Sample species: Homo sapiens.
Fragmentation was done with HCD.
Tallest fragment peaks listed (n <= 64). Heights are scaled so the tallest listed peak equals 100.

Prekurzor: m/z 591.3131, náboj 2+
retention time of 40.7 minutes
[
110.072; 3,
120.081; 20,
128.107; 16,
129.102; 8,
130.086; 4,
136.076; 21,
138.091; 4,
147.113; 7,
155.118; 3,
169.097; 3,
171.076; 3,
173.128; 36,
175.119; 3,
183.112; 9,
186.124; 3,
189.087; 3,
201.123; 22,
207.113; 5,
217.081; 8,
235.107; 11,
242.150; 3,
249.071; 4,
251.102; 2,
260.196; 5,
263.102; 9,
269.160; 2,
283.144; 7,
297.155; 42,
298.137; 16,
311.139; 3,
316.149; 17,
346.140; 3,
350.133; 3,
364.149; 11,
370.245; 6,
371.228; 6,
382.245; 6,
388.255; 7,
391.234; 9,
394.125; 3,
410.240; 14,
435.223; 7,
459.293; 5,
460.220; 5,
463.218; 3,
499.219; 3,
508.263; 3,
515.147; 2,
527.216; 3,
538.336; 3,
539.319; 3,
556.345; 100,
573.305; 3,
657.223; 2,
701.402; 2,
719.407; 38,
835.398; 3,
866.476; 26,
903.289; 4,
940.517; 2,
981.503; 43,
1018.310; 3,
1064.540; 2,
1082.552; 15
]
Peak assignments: {"y5": 556.345, "y8": 981.503, "int(PAQ)": 297.155, "y6": 719.407, "a2": 173.128, "y7": 866.476, "b2": 201.123, "Imm-Y": 136.076, "Imm-F": 120.081, "b3": 316.149, "b3-18": 298.137, "y9": 1082.552, "int(PAQI)": 410.240, "int(TDF)": 364.149, "int(DF-28)": 235.107, "b2-18": 183.112, "int(DF)": 263.102, "y1-18": 129.102, "int(TD)": 217.081, "a4": 435.223, "y1": 147.113, "y3": 388.255, "int(FY-28)": 283.144, "y3-17": 371.228, "y3-18": 370.245, "y4": 459.293, "int(YPAQ)": 460.220, "y2": 260.196, "y1-17": 130.086, "int(PA)": 169.097, "int(FY)": 311.139, "y5-17": 539.319, "int(TDFY)": 527.216, "b4": 463.218, "int(TD-28)": 189.087, "int(QI)": 242.150, "int(TDF-18)": 346.140, "y9-18": 1064.540}
Leading candidate: VTDFYPAQIK (prob. 99%)
Mods: none
Calculated mass: 1180.6128 Da
Precursor mass error: -1.0 ppm
Backbone bonds with an ion: 9 of 9